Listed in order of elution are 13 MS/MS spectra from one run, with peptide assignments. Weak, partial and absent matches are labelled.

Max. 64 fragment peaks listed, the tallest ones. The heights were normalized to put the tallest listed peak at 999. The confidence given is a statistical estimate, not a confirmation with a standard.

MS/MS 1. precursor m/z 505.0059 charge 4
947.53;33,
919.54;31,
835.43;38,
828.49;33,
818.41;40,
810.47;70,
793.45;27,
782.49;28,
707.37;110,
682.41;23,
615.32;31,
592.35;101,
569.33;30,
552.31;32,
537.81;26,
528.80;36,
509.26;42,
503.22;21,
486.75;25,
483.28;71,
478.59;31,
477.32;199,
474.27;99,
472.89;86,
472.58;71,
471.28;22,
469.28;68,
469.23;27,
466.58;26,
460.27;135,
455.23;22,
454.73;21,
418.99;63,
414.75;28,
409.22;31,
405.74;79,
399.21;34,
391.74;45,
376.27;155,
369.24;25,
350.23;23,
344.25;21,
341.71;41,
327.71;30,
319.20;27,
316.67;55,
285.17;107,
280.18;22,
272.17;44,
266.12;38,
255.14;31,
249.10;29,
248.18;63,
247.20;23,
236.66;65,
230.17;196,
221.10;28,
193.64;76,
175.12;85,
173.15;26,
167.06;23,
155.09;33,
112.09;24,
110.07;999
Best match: (+229.16)-RNS(+79.97)LQHHQDDTK(+229.16)
Est. probability: 99%
Competing matches: none found
Modified residues: a TMT 6/10/11-plex tag on the N-terminus, phosphorylation on S3 and a TMT 6/10/11-plex tag on K12 | Chemical formula: C75[13C]8H136N25[15N]2O29P | Source protein: Centrosomal protein of 128 kDa (CEP128, Q6ZU80) | Protein positions: 1006-1017 | Order not shown by the fragments: N2-Q5
Ions assigned:
* 110.07 = Imm-H
* 112.09 = Imm-R-NH3
* 193.64 = b(1)^2
* 230.17 = whole tag
* 266.12 = internal QH
* 285.17 = b(3)-H3PO4^2
* 341.71 = b(4)-H3PO4^2
* 376.27 = y(1)
* 405.74 = b(5)-H3PO4^2
* 409.22 = y(5)-H2O^2
* 454.73 = b(5)^2
* 455.23 = b(5)^2+i
* 474.27 = b(6)-H3PO4^2
* 477.32 = y(2)
* 486.75 = y(6)^2
* 569.33 = b(3)-H3PO4
* 592.35 = y(3)
* 682.41 = b(4)-H3PO4
* 707.37 = y(4)
* 810.47 = b(5)-H3PO4
* 818.41 = y(5)-NH3
* 835.43 = y(5)
* 947.53 = b(6)-H3PO4

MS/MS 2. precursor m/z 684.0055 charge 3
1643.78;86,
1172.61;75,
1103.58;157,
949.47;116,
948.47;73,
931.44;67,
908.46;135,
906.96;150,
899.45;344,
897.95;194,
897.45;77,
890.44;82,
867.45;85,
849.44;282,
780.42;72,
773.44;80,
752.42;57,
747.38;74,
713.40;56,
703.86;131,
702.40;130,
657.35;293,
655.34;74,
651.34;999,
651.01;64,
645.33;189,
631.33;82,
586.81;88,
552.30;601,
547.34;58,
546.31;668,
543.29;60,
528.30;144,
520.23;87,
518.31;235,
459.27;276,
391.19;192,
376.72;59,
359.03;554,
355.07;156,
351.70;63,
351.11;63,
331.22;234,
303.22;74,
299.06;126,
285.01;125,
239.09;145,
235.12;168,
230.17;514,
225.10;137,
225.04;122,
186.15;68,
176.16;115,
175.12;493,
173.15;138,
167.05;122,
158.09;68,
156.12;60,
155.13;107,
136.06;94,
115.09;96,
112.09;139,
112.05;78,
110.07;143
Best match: (+229.16)-TQSPHS(+79.97)PK(+229.16)EESER
Est. probability: 99%
Competing matches: none found
Modified residues: a TMT 6/10/11-plex tag on the N-terminus, phosphorylation on S6 and a TMT 6/10/11-plex tag on K8 | Chemical formula: C77[13C]8H139N22[15N]2O32P | Source protein: Rho GTPase-activating protein 21 (ARHGAP21, Q5T5U3) | Protein positions: 1094-1106 | Order not shown by the fragments: P4-H5, P7-E9, S11-E12
Ions assigned:
* 110.07 = Imm-H
* 112.09 = Imm-R-NH3
* 158.09 = y(1)-NH3
* 175.12 = y(1)
* 230.17 = whole tag
* 235.12 = internal PH
* 303.22 = a(1)
* 331.22 = b(1)
* 391.19 = y(3)
* 459.27 = b(2)
* 518.31 = a(3)
* 520.23 = y(4)
* 528.30 = b(3)-H2O
* 543.29 = y(7)-H2O^2
* 546.31 = b(3)
* 552.30 = y(7)^2
* 586.81 = y(8)-H3PO4^2
* 651.34 = p-H3PO4^3
* 655.34 = y(9)-H3PO4^2
* 703.86 = y(10)-H3PO4^2
* 713.40 = internal PK(+229.16)EE
* 747.38 = y(11)-H3PO4^2
* 752.42 = a(5)
* 780.42 = b(5)
* 849.44 = b(6)-H3PO4
* 1103.58 = y(7)
* 1172.61 = y(8)-H3PO4

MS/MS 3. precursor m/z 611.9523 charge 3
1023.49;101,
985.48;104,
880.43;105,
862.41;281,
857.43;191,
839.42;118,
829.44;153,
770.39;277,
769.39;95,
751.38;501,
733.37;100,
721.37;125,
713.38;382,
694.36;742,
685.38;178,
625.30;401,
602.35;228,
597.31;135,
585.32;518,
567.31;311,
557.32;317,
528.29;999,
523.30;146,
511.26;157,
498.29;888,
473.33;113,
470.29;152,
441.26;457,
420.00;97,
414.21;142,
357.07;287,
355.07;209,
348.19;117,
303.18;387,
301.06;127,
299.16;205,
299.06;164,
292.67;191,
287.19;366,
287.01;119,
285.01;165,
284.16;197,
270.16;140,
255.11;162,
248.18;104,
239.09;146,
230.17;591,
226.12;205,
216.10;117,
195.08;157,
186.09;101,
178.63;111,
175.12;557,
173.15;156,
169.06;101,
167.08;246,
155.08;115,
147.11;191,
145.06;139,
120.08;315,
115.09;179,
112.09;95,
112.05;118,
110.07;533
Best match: (+229.16)-GPGGSQGSQGPS(+79.97)PQGAR
Est. probability: 99%
Competing matches: none found
Modified residues: a TMT 6/10/11-plex tag on the N-terminus and phosphorylation on S12 | Chemical formula: C68[13C]4H118N24[15N]O29P | Source protein: Non-structural maintenance of chromosomes element 3 homolog (NSMCE3, Q96MG7) | Protein positions: 53-69 | Order not shown by the fragments: P2-G3, G10-S12, P13-Q14, G15-A16
Ions assigned:
* 112.09 = Imm-R-NH3
* 145.06 = internal GS
* 155.08 = internal PG
* 175.12 = y(1)
* 186.09 = internal QG
* 216.10 = internal SQ
* 226.12 = internal PQ
* 230.17 = whole tag
* 287.19 = b(1)
* 299.16 = y(6)-H3PO4^2
* 303.18 = y(3)
* 414.21 = y(4)-NH3
* 441.26 = b(3)
* 470.29 = a(4)
* 498.29 = b(4)
* 511.26 = y(5)-NH3
* 528.29 = y(5)
* 557.32 = a(5)
* 567.31 = b(5)-H2O
* 585.32 = b(5)
* 597.31 = y(6)-H3PO4
* 685.38 = a(6)
* 694.36 = y(7)-H3PO4
* 713.38 = b(6)
* 751.38 = y(8)-H3PO4
* 770.39 = b(7)
* 829.44 = a(8)
* 839.42 = b(8)-H2O
* 857.43 = b(8)
* 985.48 = b(9)
* 1023.49 = y(11)-H3PO4

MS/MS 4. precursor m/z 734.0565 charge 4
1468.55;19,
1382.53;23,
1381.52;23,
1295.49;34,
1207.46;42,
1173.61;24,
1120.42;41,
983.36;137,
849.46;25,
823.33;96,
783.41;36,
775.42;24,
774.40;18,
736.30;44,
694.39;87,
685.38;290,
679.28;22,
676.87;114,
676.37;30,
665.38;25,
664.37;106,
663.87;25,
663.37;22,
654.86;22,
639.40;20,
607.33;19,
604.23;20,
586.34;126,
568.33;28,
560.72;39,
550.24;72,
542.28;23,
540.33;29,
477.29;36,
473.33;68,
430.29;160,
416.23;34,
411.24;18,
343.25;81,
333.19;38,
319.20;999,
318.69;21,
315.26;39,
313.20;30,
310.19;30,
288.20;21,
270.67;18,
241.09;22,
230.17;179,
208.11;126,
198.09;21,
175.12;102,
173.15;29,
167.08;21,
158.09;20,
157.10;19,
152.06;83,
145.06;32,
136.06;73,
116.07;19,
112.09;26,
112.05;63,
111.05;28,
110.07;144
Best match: (+229.16)-LSSS(+79.97)PPSGSGGGGGASSSSHC(+57.02)SGESQC(+57.02)R
Est. probability: 60%
Competing matches: (+229.16)-LSS(+79.97)SPPSGSGGGGGASSSSHC(+57.02)SGESQC(+57.02)R (confidence 10%); (+229.16)-LSSSPPSGS(+79.97)GGGGGASSSSHC(+57.02)SGESQC(+57.02)R (confidence 5%); (+229.16)-LSSSPPS(+79.97)GSGGGGGASSSSHC(+57.02)SGESQC(+57.02)R (confidence 5%)
These differ only in where the modification sits.
Source protein: Nuclear protein AMMECR1 (AMMECR1, Q9Y4X0) | Protein positions: 13-40
Ions assigned, taking the likeliest candidate:
* 110.07 = Imm-H
* 112.09 = Imm-R-NH3
* 158.09 = y(1)-NH3
* 175.12 = y(1)
* 230.17 = whole tag
* 315.26 = a(1)
* 343.25 = b(1)
* 430.29 = b(2)
* 550.24 = y(4)
* 560.72 = y(9)^2
* 586.34 = b(4)-H3PO4
* 604.23 = y(10)^2
* 679.28 = y(5)
* 736.30 = y(6)
* 823.33 = y(7)
* 983.36 = y(8)
* 1120.42 = y(9)
* 1207.46 = y(10)
* 1381.52 = y(12)
* 1382.53 = y(12)+i
* 1468.55 = y(13)

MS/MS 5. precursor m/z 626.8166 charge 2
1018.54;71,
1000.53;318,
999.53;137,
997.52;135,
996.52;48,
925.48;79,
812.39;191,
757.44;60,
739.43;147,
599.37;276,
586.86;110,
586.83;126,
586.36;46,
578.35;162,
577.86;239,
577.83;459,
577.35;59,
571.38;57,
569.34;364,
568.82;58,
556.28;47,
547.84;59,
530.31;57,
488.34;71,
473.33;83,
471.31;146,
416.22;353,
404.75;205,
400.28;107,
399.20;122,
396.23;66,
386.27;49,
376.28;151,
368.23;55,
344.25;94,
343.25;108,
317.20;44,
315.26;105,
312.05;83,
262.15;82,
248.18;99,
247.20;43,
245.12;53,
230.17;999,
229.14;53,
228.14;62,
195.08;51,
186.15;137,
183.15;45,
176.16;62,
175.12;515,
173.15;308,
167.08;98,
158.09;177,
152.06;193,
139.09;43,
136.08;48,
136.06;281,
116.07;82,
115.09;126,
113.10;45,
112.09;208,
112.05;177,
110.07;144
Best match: (+229.16)-LGAQAS(+79.97)PGSR
Est. probability: 99%
Competing matches: none found
Modified residues: a TMT 6/10/11-plex tag on the N-terminus and phosphorylation on S6 | Chemical formula: C46[13C]4H87N15[15N]O19P | Source protein: Endoribonuclease ZC3H12A (ZC3H12A, Q5D1E8) | Protein positions: 381-390 | Order not shown by the fragments: A5-S6, P7-G8
Ions assigned:
* 112.09 = Imm-R-NH3
* 158.09 = y(1)-NH3
* 175.12 = y(1)
* 230.17 = whole tag
* 245.12 = y(2)-NH3
* 262.15 = y(2)
* 315.26 = a(1)
* 343.25 = b(1)
* 399.20 = y(4)-NH3
* 400.28 = b(2)
* 416.22 = y(4)
* 471.31 = b(3)
* 556.28 = y(6)-H3PO4
* 571.38 = a(4)
* 577.83 = p-H3PO4^2
* 599.37 = b(4)
* 739.43 = b(6)-H3PO4
* 812.39 = y(9)-H3PO4

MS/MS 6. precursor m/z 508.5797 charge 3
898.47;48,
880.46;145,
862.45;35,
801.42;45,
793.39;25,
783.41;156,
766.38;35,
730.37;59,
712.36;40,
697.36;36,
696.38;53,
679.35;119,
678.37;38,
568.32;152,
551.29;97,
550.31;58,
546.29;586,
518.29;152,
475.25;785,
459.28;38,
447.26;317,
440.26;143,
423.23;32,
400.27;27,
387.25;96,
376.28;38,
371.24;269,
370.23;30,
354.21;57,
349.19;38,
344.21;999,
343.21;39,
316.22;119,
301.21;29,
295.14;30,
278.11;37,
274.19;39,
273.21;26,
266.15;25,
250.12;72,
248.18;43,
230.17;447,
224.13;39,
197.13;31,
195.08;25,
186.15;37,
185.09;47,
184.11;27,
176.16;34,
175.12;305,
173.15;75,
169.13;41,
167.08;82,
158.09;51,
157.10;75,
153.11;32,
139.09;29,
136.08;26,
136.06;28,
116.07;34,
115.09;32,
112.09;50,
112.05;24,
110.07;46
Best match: (+229.16)-NMAPSQQS(+79.97)PVR
Est. probability: 99%
Competing matches: none found
Modified residues: a TMT 6/10/11-plex tag on the N-terminus and phosphorylation on S8 | Chemical formula: C57[13C]4H104N18[15N]O22PS | Source protein: Abl interactor 2 (ABI2, Q9NYB9) | Protein positions: 220-230 | Order not shown by the fragments: P4-S8
Ions assigned:
* 112.09 = Imm-R-NH3
* 157.10 = internal PS-CO
* 158.09 = y(1)-NH3
* 167.08 = internal PS-H2O
* 169.13 = internal PV-CO
* 175.12 = y(1)
* 185.09 = internal PS
* 197.13 = internal PV
* 230.17 = whole tag
* 274.19 = y(2)
* 316.22 = a(1)
* 344.21 = b(1)
* 354.21 = y(3)-NH3
* 371.24 = y(3)
* 440.26 = y(4)-H3PO4
* 447.26 = a(2)
* 475.25 = b(2)
* 518.29 = a(3)
* 546.29 = b(3)
* 568.32 = y(5)-H3PO4
* 696.38 = y(6)-H3PO4
* 712.36 = b(5)-H2O
* 783.41 = y(7)-H3PO4
* 880.46 = y(8)-H3PO4

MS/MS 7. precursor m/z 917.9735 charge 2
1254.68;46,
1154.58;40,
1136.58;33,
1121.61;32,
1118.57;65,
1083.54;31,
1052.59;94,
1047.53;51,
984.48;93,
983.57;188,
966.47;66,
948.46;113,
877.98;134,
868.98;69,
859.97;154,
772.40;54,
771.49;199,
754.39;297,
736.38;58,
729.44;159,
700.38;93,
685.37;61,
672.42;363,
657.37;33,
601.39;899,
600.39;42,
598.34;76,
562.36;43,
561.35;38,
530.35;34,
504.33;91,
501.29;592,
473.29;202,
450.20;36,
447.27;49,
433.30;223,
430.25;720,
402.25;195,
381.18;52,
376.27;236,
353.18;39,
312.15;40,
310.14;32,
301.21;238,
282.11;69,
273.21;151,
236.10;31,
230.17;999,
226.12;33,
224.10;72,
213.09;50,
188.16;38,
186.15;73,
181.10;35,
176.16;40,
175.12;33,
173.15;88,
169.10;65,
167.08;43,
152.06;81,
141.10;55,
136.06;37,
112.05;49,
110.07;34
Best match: (+229.16)-AEAPSS(+79.97)PDVAPAGK(+229.16)
Est. probability: 98%
Competing matches: none found
Modified residues: a TMT 6/10/11-plex tag on the N-terminus, phosphorylation on S6 and a TMT 6/10/11-plex tag on K14 | Chemical formula: C71[13C]8H130N17[15N]2O28P | Source protein: PHD and RING finger domain-containing protein 1 (PHRF1, Q9P1Y6) | Protein positions: 1355-1368 | Order not shown by the fragments: P7-D8
Ions assigned:
* 141.10 = internal AP-CO
* 169.10 = internal AP
* 213.09 = internal PD
* 226.12 = internal PAG
* 230.17 = whole tag
* 273.21 = a(1)
* 301.21 = b(1)
* 312.15 = internal PDV
* 376.27 = y(1)
* 402.25 = a(2)
* 430.25 = b(2)
* 433.30 = y(2)
* 473.29 = a(3)
* 501.29 = b(3)
* 504.33 = y(3)
* 598.34 = b(4)
* 601.39 = y(4)
* 657.37 = a(5)
* 672.42 = y(5)
* 685.37 = b(5)
* 754.39 = b(6)-H3PO4
* 771.49 = y(6)
* 868.98 = p-H3PO4^2
* 966.47 = b(8)-H3PO4
* 983.57 = y(8)
* 1052.59 = y(9)-H3PO4
* 1136.58 = b(10)-H3PO4

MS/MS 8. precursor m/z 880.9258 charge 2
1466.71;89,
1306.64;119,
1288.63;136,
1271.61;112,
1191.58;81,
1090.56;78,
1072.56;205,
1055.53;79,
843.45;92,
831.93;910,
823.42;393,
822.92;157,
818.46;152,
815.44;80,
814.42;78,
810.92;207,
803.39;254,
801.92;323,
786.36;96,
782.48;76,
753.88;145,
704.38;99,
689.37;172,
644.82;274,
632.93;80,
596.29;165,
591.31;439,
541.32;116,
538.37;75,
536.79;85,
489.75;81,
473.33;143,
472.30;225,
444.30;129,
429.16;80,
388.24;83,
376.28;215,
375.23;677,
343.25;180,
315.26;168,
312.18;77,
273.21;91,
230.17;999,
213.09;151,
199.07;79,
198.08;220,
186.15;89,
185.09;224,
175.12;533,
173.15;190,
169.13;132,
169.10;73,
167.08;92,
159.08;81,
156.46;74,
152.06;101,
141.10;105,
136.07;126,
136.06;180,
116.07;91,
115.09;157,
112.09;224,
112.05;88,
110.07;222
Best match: (+229.16)-LES(+79.97)YRPDTDLSR
Est. probability: 99%
Competing matches: none found
Modified residues: a TMT 6/10/11-plex tag on the N-terminus and phosphorylation on S3 | Chemical formula: C69[13C]4H119N19[15N]O28P | Source protein: Cyclin-Y (CCNY, Q8ND76) | Protein positions: 23-34 | Order not shown by the fragments: S3-R5, P6-D7, T8-D9, L10-S11
Ions assigned:
* 112.09 = Imm-R-NH3
* 136.07 = Imm-Y
* 175.12 = y(1)
* 185.09 = internal PD-CO
* 213.09 = internal PD
* 230.17 = whole tag
* 315.26 = a(1)
* 343.25 = b(1)
* 375.23 = y(3)
* 429.16 = internal PDTD
* 444.30 = a(2)
* 472.30 = b(2)
* 536.79 = b(7)-H3PO4^2
* 541.32 = b(3)-H3PO4
* 591.31 = y(5)
* 596.29 = y(10)-H3PO4^2
* 644.82 = b(9)-H3PO4^2
* 704.38 = b(4)-H3PO4
* 786.36 = y(7)-NH3
* 803.39 = y(7)
* 831.93 = p-H3PO4^2
* 1072.56 = b(7)-H3PO4
* 1191.58 = y(10)-H3PO4
* 1288.63 = b(9)-H3PO4

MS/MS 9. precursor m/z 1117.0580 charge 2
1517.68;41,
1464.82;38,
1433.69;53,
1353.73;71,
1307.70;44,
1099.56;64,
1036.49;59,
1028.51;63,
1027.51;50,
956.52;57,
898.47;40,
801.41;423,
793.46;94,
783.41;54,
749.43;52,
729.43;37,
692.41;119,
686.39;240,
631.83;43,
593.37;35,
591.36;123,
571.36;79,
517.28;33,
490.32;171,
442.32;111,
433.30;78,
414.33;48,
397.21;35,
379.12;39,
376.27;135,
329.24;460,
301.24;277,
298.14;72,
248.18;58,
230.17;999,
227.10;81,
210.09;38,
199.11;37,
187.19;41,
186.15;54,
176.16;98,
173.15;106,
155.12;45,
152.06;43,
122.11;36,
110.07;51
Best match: (+229.16)-VIEDDPEAVY(+79.97)TTTGGK(+229.16)
Est. probability: 98%
Competing matches: none found
Modified residues: a TMT 6/10/11-plex tag on the N-terminus, phosphorylation on Y10 and a TMT 6/10/11-plex tag on K16 | Chemical formula: C89[13C]8H156N19[15N]2O36P | Source protein: Ephrin type-A receptor 7 (EPHA7, Q15375) | Protein positions: 782-797 | Order not shown by the fragments: A8-V9
Ions assigned:
* 199.11 = internal PE-CO
* 227.10 = internal PE
* 230.17 = whole tag
* 298.14 = internal PEA
* 301.24 = a(1)
* 329.24 = b(1)
* 376.27 = y(1)
* 397.21 = internal PEAV
* 414.33 = a(2)
* 433.30 = y(2)
* 442.32 = b(2)
* 490.32 = y(3)
* 571.36 = b(3)
* 591.36 = y(4)
* 686.39 = b(4)
* 692.41 = y(5)
* 783.41 = b(5)-H2O
* 793.46 = y(6)
* 801.41 = b(5)
* 898.47 = b(6)
* 1027.51 = b(7)
* 1028.51 = b(7)+i
* 1036.49 = y(7)

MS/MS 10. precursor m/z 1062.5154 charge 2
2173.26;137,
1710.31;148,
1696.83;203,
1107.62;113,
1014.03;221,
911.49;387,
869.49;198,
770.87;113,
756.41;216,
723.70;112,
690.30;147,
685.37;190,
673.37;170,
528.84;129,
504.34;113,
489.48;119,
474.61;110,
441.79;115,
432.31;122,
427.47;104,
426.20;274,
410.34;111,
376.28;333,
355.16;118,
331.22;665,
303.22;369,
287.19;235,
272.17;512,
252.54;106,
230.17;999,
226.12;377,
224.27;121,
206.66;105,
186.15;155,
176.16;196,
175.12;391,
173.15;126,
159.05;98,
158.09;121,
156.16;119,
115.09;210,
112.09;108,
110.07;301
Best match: (+229.16)-TPQEAIMDGTEIAVS(+79.97)PR
Est. probability: 75%
Competing matches: (+229.16)-TPQEAIMDGT(+79.97)EIAVSPR (confidence 15%)
These differ only in where the modification sits.
Source protein: E3 ubiquitin-protein ligase RING1 (RING1, Q06587) | Protein positions: 24-40
Ions assigned, taking the likeliest candidate:
* 112.09 = Imm-R-NH3
* 158.09 = y(1)-NH3
* 175.12 = y(1)
* 230.17 = whole tag
* 272.17 = y(2)
* 303.22 = a(1)
* 331.22 = b(1)
* 355.16 = internal PQE
* 426.20 = internal PQEA
* 685.37 = b(4)
* 756.41 = b(5)
* 869.49 = b(6)
* 911.49 = y(9)-H3PO4

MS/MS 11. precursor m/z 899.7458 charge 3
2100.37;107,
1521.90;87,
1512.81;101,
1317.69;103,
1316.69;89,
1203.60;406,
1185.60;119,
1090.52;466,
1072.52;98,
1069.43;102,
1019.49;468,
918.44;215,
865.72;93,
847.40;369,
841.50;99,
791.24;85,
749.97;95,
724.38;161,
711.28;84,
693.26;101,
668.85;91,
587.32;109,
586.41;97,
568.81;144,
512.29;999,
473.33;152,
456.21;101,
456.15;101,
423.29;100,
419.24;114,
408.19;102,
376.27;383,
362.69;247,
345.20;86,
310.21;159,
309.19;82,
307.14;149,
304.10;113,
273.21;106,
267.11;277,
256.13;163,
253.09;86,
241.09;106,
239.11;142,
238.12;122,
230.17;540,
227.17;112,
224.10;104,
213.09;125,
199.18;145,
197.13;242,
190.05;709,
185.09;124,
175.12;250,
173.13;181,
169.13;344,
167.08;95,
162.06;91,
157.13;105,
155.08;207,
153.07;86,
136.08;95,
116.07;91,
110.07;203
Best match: (+42.01)-M(+15.99)NTS(+79.97)PGTVGSDPVILATAGYDHTVR
Est. probability: 70%
Competing matches: (+42.01)-M(+15.99)NT(+79.97)SPGTVGSDPVILATAGYDHTVR (confidence 10%)
These differ only in where the modification sits.
Ions assigned, taking the likeliest candidate:
* 110.07 = Imm-H
* 136.08 = Imm-Y
* 155.08 = internal PG
* 162.06 = a(1)
* 169.13 = internal PV-CO
* 175.12 = y(1)
* 185.09 = internal DP-CO
* 190.05 = b(1)
* 197.13 = internal PV
* 199.18 = internal IL-CO
* 213.09 = internal DP
* 227.17 = internal IL
* 238.12 = internal PGT-H2O
* 239.11 = internal HT
* 253.09 = internal DH
* 256.13 = internal PGT
* 304.10 = b(2)
* 310.21 = internal PVI
* 423.29 = internal PVIL
* 512.29 = y(4)
* 847.40 = y(7)
* 918.44 = y(8)
* 1019.49 = y(9)
* 1072.52 = y(10)-H2O
* 1090.52 = y(10)
* 1185.60 = y(11)-H2O
* 1203.60 = y(11)
* 1316.69 = y(12)
* 1317.69 = y(12)+i
* 1512.81 = y(14)

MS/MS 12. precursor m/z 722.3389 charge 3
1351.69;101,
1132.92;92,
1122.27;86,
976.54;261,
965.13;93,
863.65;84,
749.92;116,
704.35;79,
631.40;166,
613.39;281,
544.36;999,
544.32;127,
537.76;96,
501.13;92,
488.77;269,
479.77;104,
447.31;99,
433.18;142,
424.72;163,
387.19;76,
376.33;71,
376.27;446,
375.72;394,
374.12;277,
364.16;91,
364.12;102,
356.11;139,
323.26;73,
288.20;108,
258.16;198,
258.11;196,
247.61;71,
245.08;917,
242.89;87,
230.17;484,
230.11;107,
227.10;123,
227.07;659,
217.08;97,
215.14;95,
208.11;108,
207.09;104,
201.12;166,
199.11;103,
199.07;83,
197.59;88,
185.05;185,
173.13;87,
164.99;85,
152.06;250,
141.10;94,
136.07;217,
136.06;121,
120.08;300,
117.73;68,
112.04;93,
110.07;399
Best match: (+42.01)-SDEFSLADALPEHS(+79.97)PAK(+229.16)
Est. probability: 99%
Competing matches: none found
Modified residues: acetylation on the N-terminus, phosphorylation on S14 and a TMT 6/10/11-plex tag on K17 | Chemical formula: C89[13C]4H143N21[15N]O35P | Source protein: MAPK-interacting and spindle-stabilizing protein-like (MAPK1IP1L, Q8NDC0) | Protein positions: 2-18 | Order not shown by the fragments: S1-D2, F4-L10, P11-E12, H13-S14
Ions assigned:
* 110.07 = Imm-H
* 120.08 = Imm-F
* 173.13 = internal SL-CO
* 199.11 = internal PE-CO
* 201.12 = internal SL
* 217.08 = a(2)
* 227.07 = b(2)-H2O
* 227.10 = internal PE
* 230.17 = whole tag
* 245.08 = b(2)
* 258.11 = internal ADA
* 356.11 = b(3)-H2O
* 364.16 = internal PEH
* 374.12 = b(3)
* 375.72 = y(5)-H3PO4^2
* 376.27 = y(1)
* 387.19 = internal SLAD
* 424.72 = y(5)^2
* 447.31 = y(2)
* 488.77 = y(7)-H3PO4^2
* 537.76 = y(7)^2
* 544.36 = y(3)
* 613.39 = y(4)-H3PO4
* 976.54 = y(7)-H3PO4

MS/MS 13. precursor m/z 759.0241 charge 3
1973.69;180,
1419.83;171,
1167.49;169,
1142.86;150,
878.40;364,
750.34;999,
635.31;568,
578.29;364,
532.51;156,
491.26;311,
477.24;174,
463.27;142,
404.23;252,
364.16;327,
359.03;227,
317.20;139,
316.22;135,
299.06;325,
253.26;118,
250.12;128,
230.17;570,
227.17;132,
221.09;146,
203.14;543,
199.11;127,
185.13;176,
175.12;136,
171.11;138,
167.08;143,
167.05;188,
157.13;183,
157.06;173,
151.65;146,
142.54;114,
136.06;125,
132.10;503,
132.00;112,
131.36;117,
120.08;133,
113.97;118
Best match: (+229.16)-SSSSGDQSSDSLNS(+79.97)PTLLAL
Est. probability: 80%
Competing matches: (+229.16)-SSSSGDQSSDSLNSPT(+79.97)LLAL (confidence 10%); (+229.16)-SSSSGDQSSDS(+79.97)LNSPTLLAL (confidence 5%)
These differ only in where the modification sits.
Source protein: Fos-related antigen 2 (FOSL2, P15408) | Protein positions: 307-326
Ions assigned, taking the likeliest candidate:
* 132.10 = y(1)
* 171.11 = internal PT-CO
* 185.13 = y(2)-H2O
* 199.11 = internal PT
* 203.14 = y(2)
* 227.17 = internal LL
* 230.17 = whole tag
* 316.22 = y(3)
* 317.20 = b(1)
* 404.23 = b(2)
* 463.27 = a(3)
* 491.26 = b(3)
* 578.29 = b(4)
* 635.31 = b(5)
* 750.34 = b(6)
* 878.40 = b(7)
* 1167.49 = b(10)

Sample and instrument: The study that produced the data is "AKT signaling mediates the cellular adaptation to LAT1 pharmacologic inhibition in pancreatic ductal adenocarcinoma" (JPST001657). Sample source (organism): Homo sapiens. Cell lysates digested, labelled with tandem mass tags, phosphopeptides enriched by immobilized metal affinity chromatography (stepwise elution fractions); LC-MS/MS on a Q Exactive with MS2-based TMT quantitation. The protease used was trypsin. Mass spectrometer used: Q Exactive.